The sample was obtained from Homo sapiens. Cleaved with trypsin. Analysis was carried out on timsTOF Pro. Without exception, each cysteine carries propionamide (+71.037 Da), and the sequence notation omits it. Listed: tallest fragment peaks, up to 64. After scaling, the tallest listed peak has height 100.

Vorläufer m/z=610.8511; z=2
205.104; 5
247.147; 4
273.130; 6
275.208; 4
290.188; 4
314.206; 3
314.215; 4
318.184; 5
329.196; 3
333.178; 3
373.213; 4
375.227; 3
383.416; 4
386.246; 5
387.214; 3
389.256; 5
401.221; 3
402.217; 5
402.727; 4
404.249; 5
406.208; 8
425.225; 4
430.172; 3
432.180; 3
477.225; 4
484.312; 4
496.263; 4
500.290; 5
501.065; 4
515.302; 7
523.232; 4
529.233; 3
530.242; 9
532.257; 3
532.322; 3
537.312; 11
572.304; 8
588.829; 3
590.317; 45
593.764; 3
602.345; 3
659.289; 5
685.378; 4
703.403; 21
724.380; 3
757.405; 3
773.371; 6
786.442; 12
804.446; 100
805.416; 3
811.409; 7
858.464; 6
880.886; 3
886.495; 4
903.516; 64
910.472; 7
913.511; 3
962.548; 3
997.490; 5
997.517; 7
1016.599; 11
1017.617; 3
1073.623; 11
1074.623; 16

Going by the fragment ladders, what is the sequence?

Precursor at m/z 610.8511 and 2+, hence neutral mass 1219.688 Da.

y series | from C-terminus | start H2O + H+ (19.018):
y2 275.208: +256.190 = perhaps K + K
y3 404.249: +129.041 = E
y? 590.317: +186.068 = a gap that may be W, or A + D, or E + G (this step gives no order)
y? 703.403: +113.086 = L/I
y? 804.446: +101.043 = T
y? 903.516: +99.070 = V
y? 1016.599: +113.083 = L/I
y? 1073.623: +57.024 = G
Final y -> MH+: 147.07 = F

Putting the steps together: FGLVTL[186.068]E[256.190]. This is not a full sequence. Read L as L or I.

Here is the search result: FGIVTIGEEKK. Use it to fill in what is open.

GE accounts for the 186.068 gap (calc. 186.064).
KK accounts for the 256.190 gap (calc. 256.190).
Total: 1219.681 Da calculated, 1219.688 Da from the precursor.

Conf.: secure
Peak labels: 275.208 (y2) | 404.249 (y3) | 590.317 (y5) | 703.403 (y6) | 804.446 (y7) | 402.727 (y7++) | 903.516 (y8) | 1016.599 (y9) | 1073.623 (y10) | 537.312 (y10++) | 318.184 (b3) | 572.304 (y5-H2O) | 786.442 (y7-H2O) | 886.495 (y8-NH3) | 500.290 (b5-H2O) | 290.188 (a3) | 314.206 (int(IVT))